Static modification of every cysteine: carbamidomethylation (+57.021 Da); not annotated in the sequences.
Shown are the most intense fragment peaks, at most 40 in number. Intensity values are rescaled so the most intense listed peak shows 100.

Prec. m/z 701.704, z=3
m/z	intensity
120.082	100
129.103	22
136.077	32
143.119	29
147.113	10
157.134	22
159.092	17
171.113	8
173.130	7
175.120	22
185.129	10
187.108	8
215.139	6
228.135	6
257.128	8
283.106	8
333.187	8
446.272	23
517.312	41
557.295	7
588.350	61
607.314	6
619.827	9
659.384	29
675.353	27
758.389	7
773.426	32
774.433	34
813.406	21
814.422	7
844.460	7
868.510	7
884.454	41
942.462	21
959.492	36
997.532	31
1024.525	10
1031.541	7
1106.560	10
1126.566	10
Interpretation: ALAGQKDEALFS(+27.99)ANAAALASR
Match confidence: 0.90
Modified residues: formylation on S12; Matched intensity: 64%; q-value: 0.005; Observed mass: 2102.090 Da
Peaks accounted for: imm F = 120.08, a2 = 157.13, y1 = 175.12, b2 = 185.13, y3 = 333.19, y4 = 446.27, y5 = 517.31, y6 = 588.35, y7 = 659.38, b15(2+) = 758.39, y8 = 773.43, b8 = 813.41, y9 = 844.46, b9 = 884.45, y10-NH3 = 942.46, y10 = 959.49, b10 = 997.53, y11 = 1106.56

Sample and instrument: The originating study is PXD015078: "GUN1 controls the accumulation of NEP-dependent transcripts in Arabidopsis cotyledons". Organism(s): Arabidopsis thaliana. Recorded for this sample: strain: Col-0; genotype: wild type; material: seedlings (cotyledons); treatment: none (no lincomycin); time: 6 days after sowing; extract: soluble protein fraction. The peptides result from digestion with trypsin. Measured on Q Exactive.